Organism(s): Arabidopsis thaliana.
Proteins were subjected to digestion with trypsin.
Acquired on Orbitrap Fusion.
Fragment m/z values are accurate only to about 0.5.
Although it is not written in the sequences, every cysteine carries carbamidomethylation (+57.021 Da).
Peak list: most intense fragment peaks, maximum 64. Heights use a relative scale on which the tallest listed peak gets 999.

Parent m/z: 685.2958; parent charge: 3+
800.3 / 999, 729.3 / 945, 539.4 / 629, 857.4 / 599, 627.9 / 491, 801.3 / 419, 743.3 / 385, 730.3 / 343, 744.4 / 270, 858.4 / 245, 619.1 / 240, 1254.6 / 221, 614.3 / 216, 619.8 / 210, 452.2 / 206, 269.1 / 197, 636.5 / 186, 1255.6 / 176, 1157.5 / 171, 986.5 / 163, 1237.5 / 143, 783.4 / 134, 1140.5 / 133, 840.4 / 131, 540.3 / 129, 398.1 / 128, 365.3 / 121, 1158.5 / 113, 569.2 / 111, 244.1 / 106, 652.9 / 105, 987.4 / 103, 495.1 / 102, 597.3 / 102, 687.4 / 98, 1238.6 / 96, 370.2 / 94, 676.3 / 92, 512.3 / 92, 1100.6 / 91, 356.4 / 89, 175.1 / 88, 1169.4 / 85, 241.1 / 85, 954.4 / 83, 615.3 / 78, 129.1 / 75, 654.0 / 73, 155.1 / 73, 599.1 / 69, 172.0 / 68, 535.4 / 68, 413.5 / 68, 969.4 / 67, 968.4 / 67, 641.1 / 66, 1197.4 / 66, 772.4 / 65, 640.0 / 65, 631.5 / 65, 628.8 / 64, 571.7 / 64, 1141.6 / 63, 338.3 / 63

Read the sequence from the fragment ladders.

The neutral mass is 2052.866 Da for the 3+ precursor at m/z 685.2958.

The y-ion series, read from the C-terminus, with a start of 19.018 (water plus a proton):
y1 175.1: +156.1 = R
y2 338.3: +163.2 = Y
y? 452.2: +113.9 = maybe N, or G + G
y? 539.4: +87.2 = S
y? 743.3: +203.9 = a gap that could be F + G, or G + M(+15.99)
y? 857.4: +114.1 = N
y? 986.5: +129.1 = E
y? 1100.6: +114.1 = N
y? 1157.5: +56.9 = G
y? 1254.6: +97.1 = P
Mass difference, last y ion to MH+: 799.3 = a gap that this step does not resolve

b fragments, read from the N-terminus, starting with one proton (1.007):
b? 614.3: +613.3 = a gap that this step does not resolve
b? 729.3: +115.0 = D
b? 800.3: +71.0 = A
b? 954.4: +154.1 = a gap that could be G + P
b? 1197.4: +243.0 = a gap that could be D + K/Q, or E + N, or G + W, or R + S

From these steps alone: [gap 613.3]DAPGNEN[gap 203.9]S[gap 113.9]YR.

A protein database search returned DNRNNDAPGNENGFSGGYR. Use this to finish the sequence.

DNRNN accounts for the 613.3 gap (calc. 613.257).
GF accounts for the 203.9 gap (calc. 204.090).
GG accounts for the 113.9 gap (calc. 114.043).
Peptide mass: 2052.863 Da (calculated).

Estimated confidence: near certain
Annotation: 800.3: b7; 729.3: b6; 539.4: y5; 857.4: y8; 627.9: y12^2+; 801.3: b7 isotope; 743.3: y7; 730.3: b6 isotope; 858.4: y8 isotope; 1254.6: y12; 614.3: b5; 452.2: y4; 1255.6: y12 isotope; 1157.5: y11; 986.5: y9; 1237.5: y12-NH3; 783.4: b7-NH3; 840.4: y8-NH3; 540.3: y5 isotope; 365.3: b6^2+; 1158.5: y11 isotope; 987.4: y9 isotope; 597.3: b5-NH3; 1238.6: y12-NH3 isotope; 1100.6: y10; 175.1: y1; 954.4: b9; 615.3: b5 isotope; 599.1: b11^2+; 969.4: y9-NH3; 968.4: y9-H2O; 1197.4: b11; 772.4: a7; 338.3: y2